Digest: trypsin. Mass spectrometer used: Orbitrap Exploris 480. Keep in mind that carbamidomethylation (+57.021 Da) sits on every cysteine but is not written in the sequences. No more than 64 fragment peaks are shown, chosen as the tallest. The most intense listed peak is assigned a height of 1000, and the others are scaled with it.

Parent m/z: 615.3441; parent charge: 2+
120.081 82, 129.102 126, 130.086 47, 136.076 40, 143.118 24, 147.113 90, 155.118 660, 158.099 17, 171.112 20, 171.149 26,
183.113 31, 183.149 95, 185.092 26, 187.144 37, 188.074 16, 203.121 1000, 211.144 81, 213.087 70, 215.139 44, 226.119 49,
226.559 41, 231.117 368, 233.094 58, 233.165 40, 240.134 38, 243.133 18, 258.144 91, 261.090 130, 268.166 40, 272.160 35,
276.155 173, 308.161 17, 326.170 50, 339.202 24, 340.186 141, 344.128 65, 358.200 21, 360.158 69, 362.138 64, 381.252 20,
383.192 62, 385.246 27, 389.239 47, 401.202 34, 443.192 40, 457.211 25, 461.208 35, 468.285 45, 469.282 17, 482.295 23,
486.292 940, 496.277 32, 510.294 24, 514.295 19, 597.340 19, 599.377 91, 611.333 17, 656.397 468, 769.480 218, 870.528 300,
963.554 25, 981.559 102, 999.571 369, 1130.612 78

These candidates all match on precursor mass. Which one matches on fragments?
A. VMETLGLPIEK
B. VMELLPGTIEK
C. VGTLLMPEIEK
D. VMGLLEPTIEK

The answer is A.

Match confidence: high, 99%
Identified fragments:
129.102,y1-18
130.086,y1-17
143.118,int. LG-28
147.113,y1
171.112,int. LG
183.149,int. LP-28
187.144,int. TL-28
203.121,a2
211.144,int. LP
215.139,int. TL
231.117,b2
233.094,int. ME-28
243.133,int. IE
258.144,y2-18
261.090,int. ME
268.166,int. GLP
272.160,int. TLG
276.155,y2
340.186,int. PIE
344.128,int. MET-18
360.158,b3
362.138,int. MET
381.252,int. LGLP
385.246,y7^2
389.239,y3
401.202,int. ETLG
443.192,b4-18
461.208,b4
468.285,y4-18
486.292,y4
599.377,y5
656.397,y6
769.480,y7
870.528,y8
981.559,y9-18
999.571,y9
1130.612,y10